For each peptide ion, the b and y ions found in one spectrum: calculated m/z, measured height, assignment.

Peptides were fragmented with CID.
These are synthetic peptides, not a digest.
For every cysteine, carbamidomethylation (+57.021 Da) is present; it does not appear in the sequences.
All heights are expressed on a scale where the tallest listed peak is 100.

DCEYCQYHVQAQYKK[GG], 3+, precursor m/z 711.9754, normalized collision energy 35
261.156	4	y1+
276.065	18	b2+
389.251	3	y2+
405.107	22	b3+
440.238	1	y6++
489.772	3	y7++
552.314	7	y3+
558.301	20	y8++
568.171	14	b4+
578.695	2	b8++
628.229	3	b9++
639.833	21	y9++
680.373	8	y4+
692.258	5	b10++
703.862	3	y10++
728.201	8	b5+
751.410	15	y5+
783.878	53	y11++
791.806	4	b12++
856.260	5	b6+
865.409	100	y12++
873.338	3	b13++
879.468	5	y6+
929.931	70	y13++
937.385	2	b14++
978.537	3	y7+
1009.946	2	y14++
1019.323	4	b7+
1115.596	1	y8+
1156.382	1	b8+

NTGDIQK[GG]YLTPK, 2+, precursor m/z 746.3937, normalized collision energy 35
216.098	2	b2+
244.166	47	y2+
345.213	64	y3+
388.146	17	b4+
432.253	1	y6++
436.217	1	b7++
458.297	10	y4+
501.230	13	b5+
517.749	3	b8++
552.824	11	y8++
574.291	3	b9++
610.338	23	y9++
621.361	49	y5+
624.815	4	b10++
629.289	16	b6+
638.848	46	y10++
673.341	6	b11++
689.372	100	y11++
863.499	37	y6+
871.427	20	b7+
991.557	57	y7+
1034.490	17	b8+
1104.641	22	y8+
1147.574	65	b9+
1219.668	9	y9+
1248.622	75	b10+
1276.690	20	y10+
1345.675	2	b11+

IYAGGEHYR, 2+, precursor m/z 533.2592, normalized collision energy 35
175.119	1	y1+
277.155	21	b2+
331.156	2	y5++
338.182	6	y2+
348.192	6	b3+
359.667	7	y6++
395.186	64	y7++
475.241	9	y3+
476.717	47	y8++
591.277	2	b6+
604.284	3	y4+
661.305	9	y5+
718.327	39	y6+
728.336	5	b7+
789.364	100	y7+
891.400	3	b8+
952.427	7	y8+